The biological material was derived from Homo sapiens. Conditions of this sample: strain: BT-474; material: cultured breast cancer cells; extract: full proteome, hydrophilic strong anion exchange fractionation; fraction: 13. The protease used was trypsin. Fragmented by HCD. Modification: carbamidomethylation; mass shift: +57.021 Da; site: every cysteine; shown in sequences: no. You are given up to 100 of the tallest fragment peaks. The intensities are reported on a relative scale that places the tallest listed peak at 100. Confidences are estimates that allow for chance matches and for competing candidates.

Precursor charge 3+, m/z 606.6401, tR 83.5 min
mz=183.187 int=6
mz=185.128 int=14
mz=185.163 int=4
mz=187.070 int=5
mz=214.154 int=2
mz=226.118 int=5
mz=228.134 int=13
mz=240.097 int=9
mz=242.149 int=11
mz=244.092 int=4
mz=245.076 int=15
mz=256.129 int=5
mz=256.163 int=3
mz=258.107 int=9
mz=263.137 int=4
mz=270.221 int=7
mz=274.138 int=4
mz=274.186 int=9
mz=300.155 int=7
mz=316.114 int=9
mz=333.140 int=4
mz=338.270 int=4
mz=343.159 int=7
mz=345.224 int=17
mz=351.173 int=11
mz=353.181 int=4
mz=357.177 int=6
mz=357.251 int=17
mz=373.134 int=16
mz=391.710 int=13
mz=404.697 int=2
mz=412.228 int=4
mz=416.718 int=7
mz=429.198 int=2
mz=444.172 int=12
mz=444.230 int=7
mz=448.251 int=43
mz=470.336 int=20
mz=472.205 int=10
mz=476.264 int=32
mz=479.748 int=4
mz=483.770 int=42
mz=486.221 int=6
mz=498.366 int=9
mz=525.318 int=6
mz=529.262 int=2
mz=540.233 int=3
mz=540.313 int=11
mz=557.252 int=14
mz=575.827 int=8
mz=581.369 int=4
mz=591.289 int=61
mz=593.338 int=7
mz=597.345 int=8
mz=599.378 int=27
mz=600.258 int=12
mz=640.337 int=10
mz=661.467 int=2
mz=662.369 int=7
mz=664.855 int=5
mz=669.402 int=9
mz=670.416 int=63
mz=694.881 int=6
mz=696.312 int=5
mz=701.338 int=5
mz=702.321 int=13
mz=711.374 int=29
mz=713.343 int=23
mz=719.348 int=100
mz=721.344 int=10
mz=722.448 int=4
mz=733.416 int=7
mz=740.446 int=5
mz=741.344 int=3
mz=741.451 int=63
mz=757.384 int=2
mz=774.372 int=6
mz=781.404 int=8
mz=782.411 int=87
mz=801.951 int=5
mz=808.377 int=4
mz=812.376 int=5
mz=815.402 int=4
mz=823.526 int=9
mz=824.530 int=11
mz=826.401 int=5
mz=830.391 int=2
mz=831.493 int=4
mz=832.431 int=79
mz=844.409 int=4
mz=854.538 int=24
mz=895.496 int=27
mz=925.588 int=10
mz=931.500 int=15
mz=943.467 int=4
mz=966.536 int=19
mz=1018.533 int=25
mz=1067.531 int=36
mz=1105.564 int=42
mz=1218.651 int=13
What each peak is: 274.186 is y2 +VR, 345.224 is y3 +A, 476.264 is y4 +M, 591.289 is y5 +D, 719.348 is y6 +Q, 832.431 is y7 +I, 416.718 is y7 2+, 931.500 is y8 +V, 1018.533 is y9 +S, 1105.564 is y10 +S, 1218.651 is y11 +L, 228.134 is b2 +(carb)-LA, 343.159 is b3 +D, 472.205 is b4 +E, 600.258 is b5 +Q, 713.343 is b6 +L, 701.338 is y6-H2O, 702.321 is y6-NH3, 351.173 is y6-H2O 2+, 815.402 is y7-NH3, 664.855 is y12-H2O 2+, 696.312 is b6-NH3, 256.129 is internal SSV-H2O, 274.138 is internal SSV, 316.114 is internal ADE, 357.177 is internal IQD, 373.134 is internal DEQ, 444.172 is internal ADEQ, 486.221 is internal DEQL
Match: (carb)-LADEQLSSVIQDMAVR (prob. 0.99)
Precursor error: -0.2 ppm; Bond coverage: 13 of 15; Protein's organism: Homo sapiens; Neutral mass: 1816.898 Da